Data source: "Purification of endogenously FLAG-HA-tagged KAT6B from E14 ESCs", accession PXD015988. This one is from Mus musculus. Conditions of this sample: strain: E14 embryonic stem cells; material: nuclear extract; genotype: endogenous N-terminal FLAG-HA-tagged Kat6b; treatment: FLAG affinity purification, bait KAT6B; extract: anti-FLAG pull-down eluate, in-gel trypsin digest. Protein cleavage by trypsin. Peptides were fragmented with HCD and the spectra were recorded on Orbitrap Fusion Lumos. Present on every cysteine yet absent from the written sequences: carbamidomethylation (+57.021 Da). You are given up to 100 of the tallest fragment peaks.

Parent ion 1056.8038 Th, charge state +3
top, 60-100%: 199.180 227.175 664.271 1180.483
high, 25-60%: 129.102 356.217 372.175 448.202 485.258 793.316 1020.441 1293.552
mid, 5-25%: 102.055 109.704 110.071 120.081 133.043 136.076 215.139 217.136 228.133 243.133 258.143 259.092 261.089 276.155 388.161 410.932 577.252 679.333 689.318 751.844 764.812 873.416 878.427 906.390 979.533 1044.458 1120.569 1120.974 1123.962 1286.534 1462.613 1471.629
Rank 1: LIEEISEVDCKDALEMICNLESEGDEK - 90%
Mods: only the fixed ones | Elemental formula: C130H214N32O53S3 | Error: -9.5 ppm | Cleavages seen: 13 of 26 | Protein match: Zinc finger protein 292 (Zfp292, Q9Z2U2)
Identified fragments:
* 102.06 = imm E
* 129.10 = y1-18
* 133.04 = imm C(cam)
* 199.18 = a2
* 215.14 = int(IE-28)
* 227.18 = b2
* 228.13 = int(NL)
* 243.13 = int(IE)
* 258.14 = y2-18
* 259.09 = int(EE)
* 261.09 = int(EM)
* 276.16 = y2
* 356.22 = b3
* 372.18 = int(IEE)
* 388.16 = y7-18^2
* 448.20 = y4
* 485.26 = b4
* 577.25 = y5
* 664.27 = y6
* 751.84 = b13^2
* 793.32 = y7
* 906.39 = y8
* 1020.44 = y9
* 1180.48 = y10
* 1293.55 = y11
* 1462.61 = y25-18^2
* 1471.63 = y25^2